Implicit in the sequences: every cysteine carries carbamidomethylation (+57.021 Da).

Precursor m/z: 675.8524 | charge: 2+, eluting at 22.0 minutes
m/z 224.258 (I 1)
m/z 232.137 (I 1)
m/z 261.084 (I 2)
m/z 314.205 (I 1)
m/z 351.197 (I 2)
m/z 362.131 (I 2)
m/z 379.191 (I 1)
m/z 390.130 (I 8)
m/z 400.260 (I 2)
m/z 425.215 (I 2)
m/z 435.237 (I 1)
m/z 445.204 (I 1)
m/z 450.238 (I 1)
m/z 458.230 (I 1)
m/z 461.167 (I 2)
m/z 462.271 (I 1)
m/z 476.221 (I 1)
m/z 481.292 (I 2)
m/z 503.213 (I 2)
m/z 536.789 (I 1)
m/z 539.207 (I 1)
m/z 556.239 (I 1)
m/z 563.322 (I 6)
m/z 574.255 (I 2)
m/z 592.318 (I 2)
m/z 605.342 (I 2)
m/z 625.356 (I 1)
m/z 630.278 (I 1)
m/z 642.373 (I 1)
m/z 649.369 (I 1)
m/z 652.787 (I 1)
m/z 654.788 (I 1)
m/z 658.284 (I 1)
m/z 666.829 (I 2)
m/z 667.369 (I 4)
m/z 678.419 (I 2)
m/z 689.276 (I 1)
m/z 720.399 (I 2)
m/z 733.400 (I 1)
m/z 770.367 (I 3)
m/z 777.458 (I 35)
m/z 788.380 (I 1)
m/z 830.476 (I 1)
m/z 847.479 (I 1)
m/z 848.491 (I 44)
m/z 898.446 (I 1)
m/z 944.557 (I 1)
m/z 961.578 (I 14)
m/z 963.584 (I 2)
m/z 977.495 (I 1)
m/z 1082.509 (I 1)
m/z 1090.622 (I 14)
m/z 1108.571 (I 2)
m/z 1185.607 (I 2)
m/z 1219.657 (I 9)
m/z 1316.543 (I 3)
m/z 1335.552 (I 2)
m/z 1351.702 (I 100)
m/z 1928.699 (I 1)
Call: MEELATLYRPK
Confidence: 0.99
PTMs: none; Chemical formula: C60H99N15O18S; Precursor mass error: -8.2 ppm; Explained intensity: 48%; Bonds covered: 7 of 10; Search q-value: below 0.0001; Source protein: Serine hydroxymethyltransferase (PDIGIT_LOCUS7655, A0A9W4XJU3); Neutral mass: 1349.690 Da; Stretches of unproven order: T6-L7, R9-K11
Assigned peaks: {"400.26": "y3", "563.32": "y4", "777.46": "y6", "848.49": "y7", "961.58": "y8", "481.29": "y8^2", "1090.62": "y9", "1219.66": "y10", "261.08": "b2", "390.13": "b3", "503.21": "b4", "574.26": "b5", "788.38": "b7", "830.48": "y7-18", "944.56": "y8-17", "556.24": "b5-18", "770.37": "b7-18", "362.13": "a3"}

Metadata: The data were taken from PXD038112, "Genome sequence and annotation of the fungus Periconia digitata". The material is from Periconia digitata. Sample conditions: strain: Y3 (CNCM I-4278); material: mycelium. The proteins underwent trypsin digestion. MS instrument: timsTOF Pro.